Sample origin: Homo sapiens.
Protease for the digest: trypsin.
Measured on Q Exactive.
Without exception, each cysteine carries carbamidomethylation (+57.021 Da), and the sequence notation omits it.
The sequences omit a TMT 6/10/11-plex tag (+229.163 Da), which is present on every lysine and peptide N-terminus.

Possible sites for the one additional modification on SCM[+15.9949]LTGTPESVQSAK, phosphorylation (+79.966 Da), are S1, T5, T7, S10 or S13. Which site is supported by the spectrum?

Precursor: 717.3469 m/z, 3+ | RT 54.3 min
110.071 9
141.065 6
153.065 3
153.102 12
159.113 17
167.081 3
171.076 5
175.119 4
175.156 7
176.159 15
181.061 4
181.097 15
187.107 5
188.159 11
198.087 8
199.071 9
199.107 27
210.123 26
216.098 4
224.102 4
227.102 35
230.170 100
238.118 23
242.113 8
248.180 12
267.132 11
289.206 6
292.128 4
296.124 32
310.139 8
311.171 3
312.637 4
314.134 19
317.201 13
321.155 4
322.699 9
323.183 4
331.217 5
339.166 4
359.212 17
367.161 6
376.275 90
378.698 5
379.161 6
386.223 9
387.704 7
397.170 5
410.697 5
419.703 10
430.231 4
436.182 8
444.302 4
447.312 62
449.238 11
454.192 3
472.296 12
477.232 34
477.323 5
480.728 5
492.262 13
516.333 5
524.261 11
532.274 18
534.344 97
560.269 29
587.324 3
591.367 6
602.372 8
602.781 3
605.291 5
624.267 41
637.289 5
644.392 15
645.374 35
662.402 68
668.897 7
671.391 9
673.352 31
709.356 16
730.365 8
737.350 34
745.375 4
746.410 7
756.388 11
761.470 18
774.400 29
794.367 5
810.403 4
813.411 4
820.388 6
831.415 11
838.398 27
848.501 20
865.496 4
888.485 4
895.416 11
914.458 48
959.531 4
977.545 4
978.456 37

A fit to b5 at 838.398 and b6 at 895.416 is obtained with T7 and not with T5. It is T7, and not S10, that fits y6 at 848.501 and y7 at 977.545. Localization to T7 is in line with b2 at 477.232, b3 at 624.267 and b4 at 737.350; localization to S1 is not. Position of the modification: T7. Written out: SCM[+15.9949]LTGT[+79.9663]PESVQSAK.

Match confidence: secure, 99%
Fragment annotation:
m/z 159.113: internal SV-28
m/z 187.107: internal SV
m/z 198.087: internal QS-18
m/z 199.107: internal PE-28
m/z 216.098: internal QS
m/z 227.102: internal PE
m/z 230.170: cleaved tag
m/z 289.206: a1
m/z 296.124: internal PES-18
m/z 314.134: internal PES
m/z 317.201: b1
m/z 322.699: y4-18(2+)
m/z 376.275: y1
m/z 447.312: y2
m/z 449.238: a2
m/z 477.232: b2
m/z 516.333: y3-18
m/z 534.344: y3
m/z 560.269: b3-64
m/z 624.267: b3
m/z 644.392: y4-18
m/z 645.374: y4-17
m/z 662.402: y4
m/z 673.352: b4-64
m/z 709.356: a4
m/z 737.350: b4
m/z 761.470: y5
m/z 774.400: b5-64
m/z 810.403: a5
m/z 820.388: b5-18
m/z 831.415: b6-64
m/z 838.398: b5
m/z 848.501: y6
m/z 895.416: b6
m/z 959.531: y7-18
m/z 977.545: y7
m/z 978.456: b7-98